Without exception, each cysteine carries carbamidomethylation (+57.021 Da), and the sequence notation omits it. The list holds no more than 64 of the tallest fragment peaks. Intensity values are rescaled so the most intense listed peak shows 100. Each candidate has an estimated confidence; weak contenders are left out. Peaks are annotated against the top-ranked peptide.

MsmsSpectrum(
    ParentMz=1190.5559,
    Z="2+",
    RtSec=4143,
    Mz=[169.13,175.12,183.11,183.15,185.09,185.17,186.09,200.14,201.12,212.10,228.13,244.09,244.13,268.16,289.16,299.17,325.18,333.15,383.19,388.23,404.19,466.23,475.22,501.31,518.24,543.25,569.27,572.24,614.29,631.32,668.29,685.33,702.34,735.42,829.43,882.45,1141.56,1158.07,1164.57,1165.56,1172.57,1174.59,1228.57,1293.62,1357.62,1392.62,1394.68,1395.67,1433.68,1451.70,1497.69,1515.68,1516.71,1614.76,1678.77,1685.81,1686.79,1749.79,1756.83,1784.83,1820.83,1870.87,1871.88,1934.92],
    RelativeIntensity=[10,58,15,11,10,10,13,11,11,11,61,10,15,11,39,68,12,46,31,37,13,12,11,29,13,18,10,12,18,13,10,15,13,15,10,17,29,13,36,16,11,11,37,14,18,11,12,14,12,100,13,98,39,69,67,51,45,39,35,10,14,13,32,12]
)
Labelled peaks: y1 = 175.12, y2 = 289.16, y3 = 388.23, y4 = 501.31, y6 = 735.42, y7 = 882.45, y9 = 1141.56, y10 = 1228.57, y11 = 1357.62, y13 = 1515.68, y14 = 1678.77, y15 = 1749.79, y16 = 1820.83, b2 = 228.13, b3 = 299.17, b6 = 631.32, y10-64 = 1164.57, y11-64 = 1293.62, y13-18 = 1497.69, y14-64 = 1614.76, y16-64 = 1756.83, y17-64 = 1870.87, b5-17 = 543.25, b6-17 = 614.29, b7-17 = 685.33, a2 = 200.14, internal NA = 186.09, internal NAF = 333.15, internal AFNA = 404.19
Call: INAFNAAYGTESCVM(ox)SFIVNR
P(correct): 0.99
Molecular formula: C103H158N28O33S2; Calculated mass: 2379.0988 Da; Precursor error: -0.6 ppm; Intensity explained: 60%; Bond coverage: 15 of 20; Neutral mass: 2379.097 Da; Residues whose order the peaks leave open: I1-N2, F4-N5, G9-T10, C13-V14, S16-F17

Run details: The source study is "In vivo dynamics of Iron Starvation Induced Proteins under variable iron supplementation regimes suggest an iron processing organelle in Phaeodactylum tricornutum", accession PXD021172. The sample comes from Phaeodactylum tricornutum. Sample details: material: cells. Enzyme: trypsin. Instrument for these spectra: Q Exactive Plus.